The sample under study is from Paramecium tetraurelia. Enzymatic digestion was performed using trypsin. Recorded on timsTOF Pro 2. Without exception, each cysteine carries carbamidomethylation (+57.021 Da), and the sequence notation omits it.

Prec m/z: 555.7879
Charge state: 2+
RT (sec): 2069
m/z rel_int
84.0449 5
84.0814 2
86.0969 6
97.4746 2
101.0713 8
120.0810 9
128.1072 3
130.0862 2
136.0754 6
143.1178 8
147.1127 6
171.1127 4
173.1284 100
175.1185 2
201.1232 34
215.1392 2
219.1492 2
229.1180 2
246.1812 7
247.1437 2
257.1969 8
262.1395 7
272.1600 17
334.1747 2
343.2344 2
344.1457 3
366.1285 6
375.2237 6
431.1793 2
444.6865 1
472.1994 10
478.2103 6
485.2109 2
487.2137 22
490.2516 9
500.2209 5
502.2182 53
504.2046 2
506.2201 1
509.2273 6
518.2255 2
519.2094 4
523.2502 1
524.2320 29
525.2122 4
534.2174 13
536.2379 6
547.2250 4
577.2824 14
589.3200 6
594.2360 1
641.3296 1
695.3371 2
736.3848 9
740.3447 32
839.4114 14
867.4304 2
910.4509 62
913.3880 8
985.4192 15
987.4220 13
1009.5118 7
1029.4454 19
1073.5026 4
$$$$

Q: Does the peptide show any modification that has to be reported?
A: Negative.

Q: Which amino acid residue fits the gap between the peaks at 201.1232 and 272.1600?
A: The gap is 71.0368, which matches alanine (A), residue mass 71.0371.

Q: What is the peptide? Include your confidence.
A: TVAVYSDIDK
Est. probability: 99%

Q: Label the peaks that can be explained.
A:
84.0814 → imm K-NH3
86.0969 → imm L/I
130.0862 → y1-NH3
136.0754 → imm Y
143.1178 → internal VA-CO
147.1127 → y1
171.1127 → internal VA
173.1284 → a2
201.1232 → b2
229.1180 → internal DI
262.1395 → y2
272.1600 → b3
334.1747 → internal AVY
344.1457 → internal DID
366.1285 → internal YSD
375.2237 → y3
431.1793 → internal SDID
490.2516 → y4
577.2824 → y5
740.3447 → y6
839.4114 → y7
910.4509 → y8
1009.5118 → y9

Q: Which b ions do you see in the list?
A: b2 and b3.

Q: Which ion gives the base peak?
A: m/z 173.1284, ion a2, the first 2 residues (TV), charge 1+, minus CO.